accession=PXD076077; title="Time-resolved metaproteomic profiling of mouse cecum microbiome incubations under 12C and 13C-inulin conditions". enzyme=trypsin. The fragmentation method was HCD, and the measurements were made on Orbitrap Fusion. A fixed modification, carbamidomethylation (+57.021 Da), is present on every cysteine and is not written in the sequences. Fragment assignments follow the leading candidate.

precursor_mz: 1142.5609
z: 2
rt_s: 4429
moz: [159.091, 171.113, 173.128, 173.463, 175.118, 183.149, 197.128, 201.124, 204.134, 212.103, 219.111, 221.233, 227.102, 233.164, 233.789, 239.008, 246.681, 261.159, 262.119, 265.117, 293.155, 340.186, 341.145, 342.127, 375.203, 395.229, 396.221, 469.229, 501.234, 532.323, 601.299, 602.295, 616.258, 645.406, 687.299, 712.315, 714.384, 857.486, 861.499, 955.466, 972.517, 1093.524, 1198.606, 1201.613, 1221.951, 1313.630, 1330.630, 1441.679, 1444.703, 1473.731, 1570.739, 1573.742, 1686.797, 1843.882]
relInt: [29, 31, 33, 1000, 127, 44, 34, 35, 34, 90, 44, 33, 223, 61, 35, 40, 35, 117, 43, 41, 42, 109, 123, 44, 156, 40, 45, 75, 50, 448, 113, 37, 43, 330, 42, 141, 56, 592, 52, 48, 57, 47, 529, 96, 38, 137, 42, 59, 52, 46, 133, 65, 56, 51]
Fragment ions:
175.118 y1
212.103 internal NP
227.102 internal PE
233.164 a2
261.159 b2
262.119 internal FN
340.186 internal PEI
341.145 internal NPE
342.127 internal DPE
375.203 b3
469.229 internal PEIE
532.323 y4
601.299 b5
645.406 y5
712.315 internal PEIEQD
714.384 b6
857.486 y7
955.466 y16 2+
972.517 y8
1198.606 y10
1313.630 y11
1441.679 y12
1570.739 y13
Peptide call: LFNPEIEQDPEDPDIPFIR (confidence 99%)
PTMs: none
Molecular formula: C104H154N24O34
Matched intensity: 62%
Bond coverage: 12 of 18
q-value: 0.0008
Neutral mass: 2283.107 Da
Order not shown by the fragments: L1-F2, P4-E5, P10-E11, P13-D14, P16-I18